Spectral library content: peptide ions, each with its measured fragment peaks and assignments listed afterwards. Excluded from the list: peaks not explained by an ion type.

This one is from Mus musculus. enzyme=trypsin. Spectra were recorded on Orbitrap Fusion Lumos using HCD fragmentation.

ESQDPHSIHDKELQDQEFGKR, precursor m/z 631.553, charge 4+
175.119  81 [y1]; 199.072  30 [b2-H2O]; 327.128  29 [b3-H2O];
374.192  47 [y9 3+]; 507.304  61 [y4]; 516.232  73 [b9 2+];
625.314  85 [y10 2+]; 627.049  57 [parent-H2O 4+]; 627.302  100 [parent-NH3 4+];
627.552  78 [parent-NH3 4+ isotope]; 636.349  39 [y5]; 656.333  41 [y16 3+];
688.683  76 [y17 3+]; 737.864  46 [y12-H2O 2+]; 738.368  48 [y12-NH3 2+];
747.380  39 [y6-NH3]; 764.395  64 [y6]; 815.406  31 [y13 2+];
879.439  55 [y7]
Confidence: 99%

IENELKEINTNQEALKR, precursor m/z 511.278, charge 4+
175.119  35 [y1]; 215.139  55 [a2]; 243.135  28 [b2];
429.748  19 [y7 2+]; 487.336  41 [y4]; 584.292  100 [b10-NH3 2+];
600.653  23 [y15 3+]; 616.377  45 [y5]; 649.830  17 [b11 2+];
727.409  26 [b6]; 744.440  43 [y6]; 778.929  26 [y13 2+];
858.478  28 [y7]
Confidence: 99%